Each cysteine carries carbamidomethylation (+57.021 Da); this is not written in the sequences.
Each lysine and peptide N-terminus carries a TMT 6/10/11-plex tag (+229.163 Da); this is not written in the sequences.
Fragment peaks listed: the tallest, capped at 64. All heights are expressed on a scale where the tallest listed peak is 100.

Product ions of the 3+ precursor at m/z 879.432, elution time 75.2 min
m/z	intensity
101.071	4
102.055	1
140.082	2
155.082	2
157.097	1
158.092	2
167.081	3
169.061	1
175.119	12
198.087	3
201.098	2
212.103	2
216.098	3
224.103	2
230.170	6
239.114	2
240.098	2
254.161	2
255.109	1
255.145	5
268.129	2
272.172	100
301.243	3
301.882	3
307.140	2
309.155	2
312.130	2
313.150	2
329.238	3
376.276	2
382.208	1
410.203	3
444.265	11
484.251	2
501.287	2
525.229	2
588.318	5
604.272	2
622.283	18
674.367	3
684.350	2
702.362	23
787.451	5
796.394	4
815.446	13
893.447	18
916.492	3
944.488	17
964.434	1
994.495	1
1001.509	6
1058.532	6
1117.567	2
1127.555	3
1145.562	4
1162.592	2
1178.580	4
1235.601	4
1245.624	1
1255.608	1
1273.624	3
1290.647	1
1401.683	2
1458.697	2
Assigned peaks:
175.12,y1
272.17,y2
484.25,y4
796.39,y7
893.45,y8
994.50,y9
1178.58,y11
1235.60,y12
329.24,b1
444.27,b2
501.29,b3
588.32,b4
702.36,b5
815.45,b6
944.49,b7
1001.51,b8
1058.53,b9
1145.56,b10
1273.62,b11
1401.68,b12
1458.70,b13
158.09,y1-NH3
254.16,y2-H2O
255.15,y2-NH3
684.35,b5-H2O
1127.56,b10-H2O
1255.61,b11-H2O
301.24,a1
674.37,a5
787.45,a6
916.49,a7
1117.57,a10
1245.62,a11
155.08,int. GP
198.09,int. SQ-H2O
212.10,int. PN
216.10,int. SQ
309.16,int. PPN
313.15,int. PNT
410.20,int. TPPN
525.23,int. PNTPD
622.28,int. PPNTPD
101.07,Q immonium
102.06,E immonium
230.17,tag ion
Shortlist:
* VDGSNLEGGSQQGPSTPPNTPDPR	99%
PTMs: only the fixed ones
Calculated monoisotopic mass: 2635.2677 Da
Explained intensity: 90%
Source protein: Myozenin-2 (Myoz2, Q9JJW5)
Neutral mass: 2635.274 Da
Order not shown by the fragments: P14-S15, P18-T20, P21-D22

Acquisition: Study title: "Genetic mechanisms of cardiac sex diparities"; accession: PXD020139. Taxonomy: Mus musculus. Proteolytic enzyme: trypsin. Note that the data were acquired on Q Exactive HF with HCD fragmentation.